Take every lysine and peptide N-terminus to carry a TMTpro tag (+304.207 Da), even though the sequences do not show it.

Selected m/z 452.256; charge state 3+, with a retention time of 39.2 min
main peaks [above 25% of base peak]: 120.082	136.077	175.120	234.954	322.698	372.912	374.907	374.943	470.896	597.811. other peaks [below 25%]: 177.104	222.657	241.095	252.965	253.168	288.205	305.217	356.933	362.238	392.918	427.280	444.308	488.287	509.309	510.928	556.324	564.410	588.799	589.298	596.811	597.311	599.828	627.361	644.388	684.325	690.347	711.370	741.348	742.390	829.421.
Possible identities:
* GFSDAEIRR - 99%
Modifications: only the fixed ones; Bond coverage: 5 of 8; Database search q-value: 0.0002; Source protein: Chromodomain-helicase-DNA-binding protein 1 (Chd1, P40201); Position in protein: 1123-1131; Species: Mus musculus; Neutral mass: 1353.746 Da; Order not shown by the fragments: S3-D4, A5-E6, I7-R8
Interpreted peaks:
| m/z | ion |
|---|---|
| 175.120 | y1 |
| 322.698 | y5^2 |
| 120.082 | F immonium |
| 222.657 | y3^2 |
| 711.370 | b4 |
| 627.361 | y5-NH3 |
| 362.238 | b1 |
| 509.309 | b2 |
| 829.421 | y7-NH3 |
| 742.390 | y6-NH3 |
| 427.280 | y3-NH3 |
| 556.324 | y4-NH3 |
| 644.388 | y5 |
| 305.217 | cleaved tag |
| 444.308 | y3 |

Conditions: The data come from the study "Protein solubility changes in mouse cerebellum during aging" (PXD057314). Organism of origin: Mus musculus. Proteolysis: trypsin. The measurements used Orbitrap Exploris 480 as the mass spectrometer and HCD for fragmentation.